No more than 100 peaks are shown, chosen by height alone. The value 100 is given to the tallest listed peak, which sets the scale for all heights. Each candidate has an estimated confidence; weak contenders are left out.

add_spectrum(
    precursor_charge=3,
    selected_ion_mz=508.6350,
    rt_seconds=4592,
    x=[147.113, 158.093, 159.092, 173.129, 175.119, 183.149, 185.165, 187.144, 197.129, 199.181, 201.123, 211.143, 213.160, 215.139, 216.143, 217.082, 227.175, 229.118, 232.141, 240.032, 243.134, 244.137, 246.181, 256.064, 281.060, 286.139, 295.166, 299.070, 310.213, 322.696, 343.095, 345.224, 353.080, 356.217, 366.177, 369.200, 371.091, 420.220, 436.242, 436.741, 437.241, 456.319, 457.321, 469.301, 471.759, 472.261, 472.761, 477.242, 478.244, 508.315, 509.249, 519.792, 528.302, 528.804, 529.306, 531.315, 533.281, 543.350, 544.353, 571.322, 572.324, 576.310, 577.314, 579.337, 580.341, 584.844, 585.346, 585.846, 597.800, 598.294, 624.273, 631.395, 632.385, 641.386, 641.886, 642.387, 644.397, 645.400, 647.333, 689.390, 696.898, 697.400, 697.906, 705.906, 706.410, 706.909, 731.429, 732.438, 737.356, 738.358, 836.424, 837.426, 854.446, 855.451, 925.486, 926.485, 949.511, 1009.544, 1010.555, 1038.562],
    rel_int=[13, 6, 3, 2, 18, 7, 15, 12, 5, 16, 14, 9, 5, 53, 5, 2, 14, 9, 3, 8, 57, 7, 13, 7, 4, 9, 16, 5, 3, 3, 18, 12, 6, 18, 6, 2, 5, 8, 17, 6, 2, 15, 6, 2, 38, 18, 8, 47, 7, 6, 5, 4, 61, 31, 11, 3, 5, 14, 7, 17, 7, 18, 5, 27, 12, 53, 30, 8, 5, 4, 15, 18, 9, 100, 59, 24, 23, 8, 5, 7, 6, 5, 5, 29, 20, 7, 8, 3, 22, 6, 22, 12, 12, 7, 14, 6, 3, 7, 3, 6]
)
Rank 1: LELLLAGSRPELGR
Match confidence: confident, 99%
Elemental formula: C67H118N20O20 | Intensity explained: 60% | Cleavages seen: 10 of 13 | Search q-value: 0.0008 | Protein: Laforin (Epm2a, Q91XQ2) | Precursor neutral mass: 1522.883 Da
Marked peaks: 175.12 = y1, 232.14 = y2, 345.22 = y3, 571.32 = y5, 436.24 = y8++, 471.76 = y9++, 528.30 = y10++, 584.84 = y11++, 641.39 = y12++, 705.91 = y13++, 243.13 = b2, 356.22 = b3, 469.30 = b4, 158.09 = y1-NH3, 854.45 = y8-NH3, 925.49 = y9-NH3, 1038.56 = y10-NH3, 519.79 = y10-NH3++, 632.39 = y12-H2O++, 696.90 = y13-H2O++, 215.14 = a2, 199.18 = int(LL-CO), 227.18 = int(LL), 216.14 = a2 iso1, 244.14 = b2 iso1, 436.74 = y8++ iso1, 437.24 = y8++ iso2, 472.26 = y9++ iso1, 472.76 = y9++ iso2, 528.80 = y10++ iso1, 529.31 = y10++ iso2, 572.32 = y5 iso1, 585.35 = y11++ iso1, 585.85 = y11++ iso2, 641.89 = y12++ iso1, 642.39 = y12++ iso2, 697.40 = y13-H2O++ iso1, 697.91 = y13-H2O++ iso2, 706.41 = y13++ iso1, 706.91 = y13++ iso2, 855.45 = y8-NH3 iso1, 926.49 = y9-NH3 iso1

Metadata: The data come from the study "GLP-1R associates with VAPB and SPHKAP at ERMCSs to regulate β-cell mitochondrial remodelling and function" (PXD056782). Sample source (organism): Rattus norvegicus. Sample conditions: material: beta cell line (insulinoma cells); extract: anti-FLAG co-immunoprecipitate, on-bead tryptic digest. The protein sample was treated with trypsin for digestion. Note that the data were acquired on Q Exactive with HCD fragmentation.